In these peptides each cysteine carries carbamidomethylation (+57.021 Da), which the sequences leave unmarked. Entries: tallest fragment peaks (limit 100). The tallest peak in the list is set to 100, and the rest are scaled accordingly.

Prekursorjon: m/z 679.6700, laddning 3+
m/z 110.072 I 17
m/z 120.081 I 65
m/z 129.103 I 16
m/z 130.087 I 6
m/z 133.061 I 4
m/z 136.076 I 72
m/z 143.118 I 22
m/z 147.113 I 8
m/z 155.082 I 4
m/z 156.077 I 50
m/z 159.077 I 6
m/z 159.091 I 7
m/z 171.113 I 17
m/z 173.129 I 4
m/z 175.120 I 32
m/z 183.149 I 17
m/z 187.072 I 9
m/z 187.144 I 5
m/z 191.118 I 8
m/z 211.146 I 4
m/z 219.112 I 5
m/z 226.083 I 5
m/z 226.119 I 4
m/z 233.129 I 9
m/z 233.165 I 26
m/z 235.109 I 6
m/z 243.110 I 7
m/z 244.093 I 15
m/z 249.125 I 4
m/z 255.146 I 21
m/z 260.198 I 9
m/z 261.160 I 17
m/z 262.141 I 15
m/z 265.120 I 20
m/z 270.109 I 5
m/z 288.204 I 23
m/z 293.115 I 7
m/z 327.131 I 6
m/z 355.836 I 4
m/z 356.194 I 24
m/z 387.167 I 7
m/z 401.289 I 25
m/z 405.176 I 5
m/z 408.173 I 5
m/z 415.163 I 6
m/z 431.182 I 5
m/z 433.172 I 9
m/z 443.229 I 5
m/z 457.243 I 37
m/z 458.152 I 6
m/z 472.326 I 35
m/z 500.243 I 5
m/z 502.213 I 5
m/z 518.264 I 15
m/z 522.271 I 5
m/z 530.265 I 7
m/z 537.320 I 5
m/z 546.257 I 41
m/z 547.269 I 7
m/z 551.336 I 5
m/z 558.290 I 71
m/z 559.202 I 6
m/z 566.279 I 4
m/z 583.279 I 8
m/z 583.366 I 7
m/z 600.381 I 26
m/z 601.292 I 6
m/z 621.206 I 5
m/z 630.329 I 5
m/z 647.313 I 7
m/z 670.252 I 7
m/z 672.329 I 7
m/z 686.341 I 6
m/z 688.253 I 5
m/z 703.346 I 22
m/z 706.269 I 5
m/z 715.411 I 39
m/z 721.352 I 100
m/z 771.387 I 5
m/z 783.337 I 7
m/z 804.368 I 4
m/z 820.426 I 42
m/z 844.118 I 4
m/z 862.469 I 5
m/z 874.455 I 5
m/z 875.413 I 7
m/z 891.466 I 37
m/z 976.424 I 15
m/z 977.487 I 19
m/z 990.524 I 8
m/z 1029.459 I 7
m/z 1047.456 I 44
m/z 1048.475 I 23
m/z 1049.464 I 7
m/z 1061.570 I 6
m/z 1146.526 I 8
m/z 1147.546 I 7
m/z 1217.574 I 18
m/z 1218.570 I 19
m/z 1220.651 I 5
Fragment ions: y1+ = 156.077 | y2+ = 255.146 | y3+ = 356.194 | y4+ = 457.243 | y5+ = 558.290 | y6+ = 721.352 | y7+ = 820.426 | y8+ = 891.466 | y9+ = 990.524 | y10+ = 1061.570 | b3+ = 270.109 | b4+ = 433.172 | b5+ = 546.257 | b6+ = 647.313 | b9+ = 976.424 | b10+ = 1047.456 | b11+ = 1146.526 | b12+ = 1217.574 | y6-H2O+ = 703.346 | b4-H2O+ = 415.163 | b10-H2O+ = 1029.459 | a4+ = 405.176 | a5+ = 518.264 | internal AV-CO = 143.118 | internal GP = 155.082 | internal AV = 171.113 | internal YT = 265.120 | internal TAEE = 431.182 | immonium H = 110.072 | immonium Y = 136.076 | b12+ iso1 = 1218.570
Putative peptide: DGPYITAEEAVAVYTTTVH (secure)
Modifications: none; Chemical formula: C91H137N21O32; Error: +7.0 ppm; Explained intensity: 52%; Taxon: Homo sapiens

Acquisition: The analysed material came from Homo sapiens. The peptide ions were fragmented by HCD.